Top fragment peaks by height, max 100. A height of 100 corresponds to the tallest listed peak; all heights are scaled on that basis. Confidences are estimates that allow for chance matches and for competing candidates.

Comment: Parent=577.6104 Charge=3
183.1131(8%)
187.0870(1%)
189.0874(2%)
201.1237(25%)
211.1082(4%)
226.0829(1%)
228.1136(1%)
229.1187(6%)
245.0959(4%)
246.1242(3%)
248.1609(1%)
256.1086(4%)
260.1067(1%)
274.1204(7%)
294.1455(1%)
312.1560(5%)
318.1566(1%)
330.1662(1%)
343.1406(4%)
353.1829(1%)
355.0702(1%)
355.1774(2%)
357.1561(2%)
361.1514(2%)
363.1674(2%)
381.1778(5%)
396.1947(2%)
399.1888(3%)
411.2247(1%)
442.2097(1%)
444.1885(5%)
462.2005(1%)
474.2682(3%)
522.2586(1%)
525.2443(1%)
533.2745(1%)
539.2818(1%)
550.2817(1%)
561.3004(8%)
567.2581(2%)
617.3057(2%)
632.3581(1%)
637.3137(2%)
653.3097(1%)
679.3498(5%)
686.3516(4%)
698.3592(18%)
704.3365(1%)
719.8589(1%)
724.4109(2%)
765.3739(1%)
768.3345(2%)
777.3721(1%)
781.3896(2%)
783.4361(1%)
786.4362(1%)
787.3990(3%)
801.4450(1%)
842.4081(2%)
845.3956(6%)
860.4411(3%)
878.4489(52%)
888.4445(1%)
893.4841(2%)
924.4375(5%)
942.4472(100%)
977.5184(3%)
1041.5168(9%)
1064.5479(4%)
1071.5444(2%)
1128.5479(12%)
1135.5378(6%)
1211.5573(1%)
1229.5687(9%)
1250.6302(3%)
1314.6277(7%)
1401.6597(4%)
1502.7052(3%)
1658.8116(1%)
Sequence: EVTSWSVPM[+15.9949]HSAIDR
Conf.: 0.99
Other possibilities: none in contention
Chemical formula: C74H115N21O25S
Theoretical neutral mass: 1729.8094 Da
Mass error: +0.0 ppm
Intensity explained: 75%
Cleavages seen: 10 of 14
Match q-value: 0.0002
Protein: Coatomer subunit beta' (SEC27, P41811)
Location: 424-438
Taxon: Saccharomyces cerevisiae
Order taken from the database: E1-V2, A12-R15
Annotated peaks:
* 189.0874 = int TS
* 201.1237 = a2
* 211.1082 = b2-H2O
* 229.1187 = b2
* 245.0959 = int PM[+15.9949]
* 246.1242 = int SW-CO
* 256.1086 = int SW-H2O
* 274.1204 = int SW
* 312.1560 = b3-H2O
* 330.1662 = b3
* 343.1406 = int SWS-H2O
* 361.1514 = int SWS
* 399.1888 = b4-H2O
* 462.2005 = int TSWS
* 474.2682 = y4
* 561.3004 = y5
* 653.3097 = int PM[+15.9949]HSAI
* 698.3592 = y6
* 845.3956 = y7
* 878.4489 = y8-CH4SO
* 924.4375 = y8-H2O
* 942.4472 = y8
* 977.5184 = y9-CH4SO
* 1041.5168 = y9
* 1064.5479 = y10-CH4SO
* 1128.5479 = y10
* 1250.6302 = y11-CH4SO
* 1314.6277 = y11
* 1401.6597 = y12
* 1502.7052 = y13

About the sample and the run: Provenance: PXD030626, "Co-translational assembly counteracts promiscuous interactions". The biological material was derived from Saccharomyces cerevisiae. Proteins were digested with trypsin. Instrument = Orbitrap Fusion Lumos. Where isotope peaks gave a fragment's charge, it was converted to its singly charged m/z.